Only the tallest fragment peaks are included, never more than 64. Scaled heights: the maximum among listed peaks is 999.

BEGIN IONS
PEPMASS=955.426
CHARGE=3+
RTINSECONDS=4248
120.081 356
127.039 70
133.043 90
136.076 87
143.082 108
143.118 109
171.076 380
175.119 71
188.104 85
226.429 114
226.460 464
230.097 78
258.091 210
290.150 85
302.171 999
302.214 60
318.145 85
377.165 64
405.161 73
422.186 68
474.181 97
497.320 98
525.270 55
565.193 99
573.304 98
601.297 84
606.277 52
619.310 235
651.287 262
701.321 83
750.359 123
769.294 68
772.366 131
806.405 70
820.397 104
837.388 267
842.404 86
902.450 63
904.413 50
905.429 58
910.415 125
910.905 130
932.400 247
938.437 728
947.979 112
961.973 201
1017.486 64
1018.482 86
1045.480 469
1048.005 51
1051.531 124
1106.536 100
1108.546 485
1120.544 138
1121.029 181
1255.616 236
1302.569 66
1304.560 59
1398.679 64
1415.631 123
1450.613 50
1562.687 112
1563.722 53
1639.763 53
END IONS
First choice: YLEHSAAC[Carbamidomethyl]LPC[Carbamidomethyl]FC[Carbamidomethyl]FGITSVC[Carbamidomethyl]QSTR (high)
Modified residues: carbamidomethylation on C8, carbamidomethylation on C11, carbamidomethylation on C13 and carbamidomethylation on C20 | Formula: C122H186N34O38S4 | Monoisotopic mass: 2863.2550 Da | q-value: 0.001 | From protein: Basement membrane-specific heparan sulfate proteoglycan core protein (HSPG2, P98160) | Peptide ends: one end was not made by the enzyme | Order not fixed by the main ion series: Y1-A6, P10-C11, C20-T23
Peak identities:
mz,ion
175.119,y1
651.287,y5
750.359,y6
837.388,y7
938.437,y8
1051.531,y9
1108.546,y10
1255.616,y11
1415.631,y12
1562.687,y13
910.415,y15²⁺
701.321,b6
772.366,b7
932.400,b8
1045.480,b9
1302.569,b11
619.310,y11-H2O²⁺
1017.486,a9
143.082,AA internal
230.097,PC[Carbamidomethyl]-CO internal
258.091,PC[Carbamidomethyl] internal
302.171,ITS internal
405.161,PC[Carbamidomethyl]F internal
565.193,PC[Carbamidomethyl]FC[Carbamidomethyl] internal
120.081,imm. F
133.043,imm. C(cam)
136.076,imm. Y

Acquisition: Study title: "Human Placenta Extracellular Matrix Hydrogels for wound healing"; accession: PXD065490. Material from Homo sapiens was analysed. Conditions of this sample: material: decellularized placental extracellular matrix. Proteins were proteolysed with trypsin. Instrument: Orbitrap Exploris 480.